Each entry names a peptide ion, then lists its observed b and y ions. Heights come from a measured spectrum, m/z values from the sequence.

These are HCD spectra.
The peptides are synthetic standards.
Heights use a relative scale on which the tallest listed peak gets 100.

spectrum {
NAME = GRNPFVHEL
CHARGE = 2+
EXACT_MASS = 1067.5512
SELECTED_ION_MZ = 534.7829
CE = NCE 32
Peak m/z	rel_int	label
132.10	3.0	y1
214.13	4.1	b2
261.14	1.1	y2
286.65	2.4	b5(2+)
328.17	7.9	b3
336.18	2.2	b6(2+)
398.20	24.3	y3
404.71	58.6	b7(2+)
425.23	0.8	b4
469.24	42.9	b8(2+)
497.27	2.6	y4
572.29	17.9	b5
671.36	100.0	b6
741.39	3.1	y6
808.42	17.2	b7
855.44	1.2	y7
}

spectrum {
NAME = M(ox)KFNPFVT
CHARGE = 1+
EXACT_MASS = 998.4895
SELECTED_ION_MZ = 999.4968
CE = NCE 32
Peak m/z	rel_int	label
219.13	5.0	y2
276.14	61.5	b2
366.20	4.3	y3
423.21	62.5	b3
463.26	65.1	y4
537.25	100.0	b4
577.30	24.4	y5
634.30	17.5	b5
724.37	3.6	y6
781.37	34.1	b6
852.46	27.2	y7
880.44	69.6	b7
}

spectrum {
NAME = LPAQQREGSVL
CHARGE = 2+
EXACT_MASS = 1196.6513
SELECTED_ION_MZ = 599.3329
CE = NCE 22
Peak m/z	rel_int	label
132.10	2.0	y1
211.14	8.4	b2
231.17	5.0	y2
282.18	4.9	b3
318.20	0.7	y3
375.22	0.6	y4
410.24	5.5	b4
440.74	1.1	b8(2+)
458.75	0.7	y8(2+)
484.25	10.3	b9(2+)
494.26	7.0	y9(2+)
504.27	1.7	y5
533.79	72.1	b10(2+)
538.30	3.1	b5
542.79	100.0	y10(2+)
660.37	5.5	y6
694.40	2.5	b6
788.43	5.6	y7
823.44	1.7	b7
880.46	1.4	b8
916.48	5.0	y8
967.50	4.1	b9
987.52	12.3	y9
1084.57	3.6	y10
}

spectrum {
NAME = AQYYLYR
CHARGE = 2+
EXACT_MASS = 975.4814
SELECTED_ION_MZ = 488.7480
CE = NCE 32
Peak m/z	rel_int	label
175.12	10.8	y1
200.10	34.6	b2
307.67	0.8	y4(2+)
338.18	9.6	y2
363.17	3.2	b3
451.27	15.6	y3
614.33	34.4	y4
777.39	100.0	y5
905.45	1.4	y6
}

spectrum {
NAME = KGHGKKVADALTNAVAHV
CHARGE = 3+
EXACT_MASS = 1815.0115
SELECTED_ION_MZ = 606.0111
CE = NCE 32
Peak m/z	rel_int	label
118.09	5.9	y1
186.12	16.0	b2
255.15	100.0	y2
318.70	6.5	b6(2+)
323.18	20.6	b3
326.18	57.9	y3
356.19	8.1	y7(2+)
368.23	15.3	b7(2+)
380.20	7.7	b4
403.75	24.0	b8(2+)
425.25	21.9	y4
461.27	43.6	b9(2+)
496.29	27.6	y5
496.79	50.8	b10(2+)
508.30	12.9	b5
553.33	70.8	b11(2+)
603.85	25.9	b12(2+)
610.33	39.1	y6
636.39	7.9	b6
660.87	26.6	b13(2+)
696.39	69.6	b14(2+)
711.38	83.3	y7
745.93	30.9	b15(2+)
747.43	5.4	y15(2+)
781.44	41.1	b16(2+)
806.50	8.0	b8
815.95	5.8	y16(2+)
824.46	23.8	y8
844.47	10.2	y17(2+)
895.50	16.7	y9
921.53	10.0	b9
992.56	10.2	b10
1010.53	11.8	y10
1081.56	11.6	y11
1105.65	7.8	b11
}